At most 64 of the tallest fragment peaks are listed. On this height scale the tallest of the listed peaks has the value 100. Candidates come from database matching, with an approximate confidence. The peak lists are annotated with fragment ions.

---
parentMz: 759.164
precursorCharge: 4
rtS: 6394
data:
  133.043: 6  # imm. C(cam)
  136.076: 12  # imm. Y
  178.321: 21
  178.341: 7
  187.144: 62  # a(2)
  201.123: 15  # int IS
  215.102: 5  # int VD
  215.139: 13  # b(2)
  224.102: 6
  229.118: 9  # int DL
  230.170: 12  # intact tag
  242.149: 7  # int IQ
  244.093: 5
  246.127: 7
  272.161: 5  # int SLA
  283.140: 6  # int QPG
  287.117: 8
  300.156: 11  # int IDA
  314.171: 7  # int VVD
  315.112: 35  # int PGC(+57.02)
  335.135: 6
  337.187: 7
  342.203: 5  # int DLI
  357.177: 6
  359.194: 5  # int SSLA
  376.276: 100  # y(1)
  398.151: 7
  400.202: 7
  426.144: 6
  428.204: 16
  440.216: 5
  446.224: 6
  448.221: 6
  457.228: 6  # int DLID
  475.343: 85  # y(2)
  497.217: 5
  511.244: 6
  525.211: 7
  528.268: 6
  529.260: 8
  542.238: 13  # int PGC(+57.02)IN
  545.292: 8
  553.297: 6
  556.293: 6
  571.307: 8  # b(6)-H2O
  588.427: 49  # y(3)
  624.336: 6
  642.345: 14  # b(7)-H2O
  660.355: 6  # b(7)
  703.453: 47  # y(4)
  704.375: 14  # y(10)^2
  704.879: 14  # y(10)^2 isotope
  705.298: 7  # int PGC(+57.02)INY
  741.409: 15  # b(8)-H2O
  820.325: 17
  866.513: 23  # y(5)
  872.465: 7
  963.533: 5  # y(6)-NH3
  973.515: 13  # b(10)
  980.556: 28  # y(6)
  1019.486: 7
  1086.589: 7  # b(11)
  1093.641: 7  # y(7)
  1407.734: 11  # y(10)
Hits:
  TISSSLAVVDLIDAIQPGC(+57.02)INYDLVK(+229.16) (confidence 90%)
Molecular formula: C132[13C]4H226N31[15N]O43S
Intensity explained: 76%
Cleavages seen: 12 of 25
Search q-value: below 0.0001
Protein: Plastin-3 (PLS3, P13797)
Organism: Homo sapiens
Measured neutral mass: 3032.627 Da
Order not fixed by the main ion series: T1-I2, S3-A7, V8-D10, I12-Q16, P17-C19

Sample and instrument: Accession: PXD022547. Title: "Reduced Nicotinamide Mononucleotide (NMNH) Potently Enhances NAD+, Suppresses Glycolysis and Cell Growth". The biological source of the sample is Homo sapiens. Sample details: material: cultured cells. Enzyme: trypsin. Acquired on Orbitrap Fusion Lumos with HCD.